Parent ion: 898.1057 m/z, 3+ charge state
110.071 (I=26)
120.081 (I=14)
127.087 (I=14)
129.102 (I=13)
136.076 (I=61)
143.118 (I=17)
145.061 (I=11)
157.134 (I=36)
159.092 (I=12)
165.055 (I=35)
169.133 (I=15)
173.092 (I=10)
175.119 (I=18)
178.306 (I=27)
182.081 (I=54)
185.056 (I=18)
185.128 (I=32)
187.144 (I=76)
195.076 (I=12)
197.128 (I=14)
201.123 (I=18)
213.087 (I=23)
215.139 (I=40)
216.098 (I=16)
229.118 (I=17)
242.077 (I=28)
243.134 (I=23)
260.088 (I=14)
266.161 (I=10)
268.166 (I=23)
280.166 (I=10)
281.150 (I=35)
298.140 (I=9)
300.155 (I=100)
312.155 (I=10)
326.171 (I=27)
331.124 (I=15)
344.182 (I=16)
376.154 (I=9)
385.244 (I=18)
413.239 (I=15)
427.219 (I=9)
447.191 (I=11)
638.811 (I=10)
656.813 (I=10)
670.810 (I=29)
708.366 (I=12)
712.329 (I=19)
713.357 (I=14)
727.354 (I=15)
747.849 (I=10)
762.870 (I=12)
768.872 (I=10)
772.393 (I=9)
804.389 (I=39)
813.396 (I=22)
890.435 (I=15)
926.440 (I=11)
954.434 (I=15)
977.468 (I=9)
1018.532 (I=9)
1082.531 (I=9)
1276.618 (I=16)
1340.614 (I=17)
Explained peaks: Imm-H 110.071 | Imm-Y 136.076 | a2 157.134 | y1 182.081 | b2 185.128 | int SGA 216.098 | int DSG-H2O 242.077 | int DSG 260.088 | y2 281.150 | b3 300.155 | int TIE-H2O 326.171 | int DSGA 331.124 | int TIE 344.182 | int DLM(+15.99) 376.154 | a4 385.244 | b4 413.239 | int ADLM(+15.99) 447.191 | b11++ 670.810 | b12++ 727.354 | b13++ 762.870 | b14-H2O++ 804.389 | b14++ 813.396 | b8-CH4SO 890.435 | a8 926.440 | b8 954.434 | b9-CH4SO 1018.532 | b9 1082.531 | b11-CH4SO 1276.618 | b11 1340.614
Assignment: LADLM(+15.99)EQHKEELATIETIDSGAVY (prob. 90%)
Modified residues: oxidation on M5
Chemical formula: C116H186N28O43S
Calculated mass: 2691.2949 Da
Precursor mass error: +0.1 ppm
Bond coverage: 11 of 23
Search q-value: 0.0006
Organism: Scylla paramamosain
Order taken from the database: L1-A2, M5-H8, I15-A22

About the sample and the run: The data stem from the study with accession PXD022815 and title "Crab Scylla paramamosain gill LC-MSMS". Taxonomy: Scylla paramamosain. The proteins were cleaved with trypsin. Instrument and fragmentation method: Orbitrap Fusion Lumos, HCD.